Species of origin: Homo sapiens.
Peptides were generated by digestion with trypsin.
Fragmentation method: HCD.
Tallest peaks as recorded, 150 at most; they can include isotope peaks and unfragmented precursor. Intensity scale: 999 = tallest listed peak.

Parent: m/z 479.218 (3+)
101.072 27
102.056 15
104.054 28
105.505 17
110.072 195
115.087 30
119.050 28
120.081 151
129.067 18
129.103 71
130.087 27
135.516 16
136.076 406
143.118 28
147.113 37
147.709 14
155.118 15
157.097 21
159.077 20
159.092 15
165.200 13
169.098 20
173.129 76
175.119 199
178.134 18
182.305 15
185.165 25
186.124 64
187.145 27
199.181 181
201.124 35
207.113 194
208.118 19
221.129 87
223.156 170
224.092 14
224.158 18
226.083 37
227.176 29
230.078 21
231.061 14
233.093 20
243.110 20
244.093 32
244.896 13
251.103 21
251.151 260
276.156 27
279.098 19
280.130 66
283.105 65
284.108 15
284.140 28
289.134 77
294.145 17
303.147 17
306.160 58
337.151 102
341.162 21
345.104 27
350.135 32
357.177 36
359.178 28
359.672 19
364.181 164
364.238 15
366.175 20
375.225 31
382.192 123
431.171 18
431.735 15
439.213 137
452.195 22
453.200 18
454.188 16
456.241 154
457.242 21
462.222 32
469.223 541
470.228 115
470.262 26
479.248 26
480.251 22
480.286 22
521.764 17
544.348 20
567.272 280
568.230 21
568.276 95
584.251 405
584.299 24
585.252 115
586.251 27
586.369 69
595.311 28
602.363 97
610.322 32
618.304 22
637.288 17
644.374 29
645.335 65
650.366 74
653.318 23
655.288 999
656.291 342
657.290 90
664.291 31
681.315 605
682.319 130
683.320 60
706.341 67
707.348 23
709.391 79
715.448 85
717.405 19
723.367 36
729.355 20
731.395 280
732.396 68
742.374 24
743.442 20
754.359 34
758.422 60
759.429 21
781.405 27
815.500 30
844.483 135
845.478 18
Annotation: y1+ = 175.119, y2+ = 306.160, y3+ = 469.223, y4+ = 584.251, y5+ = 655.288, y6+ = 754.359, b2+ = 251.151, b3+ = 382.192, b4+ = 439.213, b5+ = 567.272, b5++ = 284.140, b6+ = 681.315, b6++ = 341.162, y2-NH3+ = 289.134, y3-NH3+ = 452.195, b3-H2O+ = 364.181, b6-NH3+ = 664.291, a2+ = 223.156, a6+ = 653.318, int QN = 243.110, int DY-CO = 251.103, int DY = 279.098, int ADY = 350.135, int MGQN = 431.171, imm Q = 101.072, imm M = 104.054, imm H = 110.072, imm Y = 136.076, a2+ M+1 = 224.158, y3+ M+1 = 470.228, b5+ M+1 = 568.276, y4+ M+1 = 585.252, y4+ M+2 = 586.251, y5+ M+1 = 656.291, y5+ M+2 = 657.290, b6+ M+1 = 682.319, b6+ M+2 = 683.320
Likeliest peptide: HIMGQNVADYMR picked at isotope +1 (strong, 85%); something else (very weak, 15%)
Modified residues: none
Formula: C60H95N19O18S2
Explained intensity: 61%
Bond coverage: 10 of 11
Protein: Large ribosomal subunit protein uL18 (RPL5, P46777)
Residues: 198-209
Protein's organism: Homo sapiens
Neutral mass: 1434.632 Da (M+1 peak)
Stretches of unproven order: H1-I2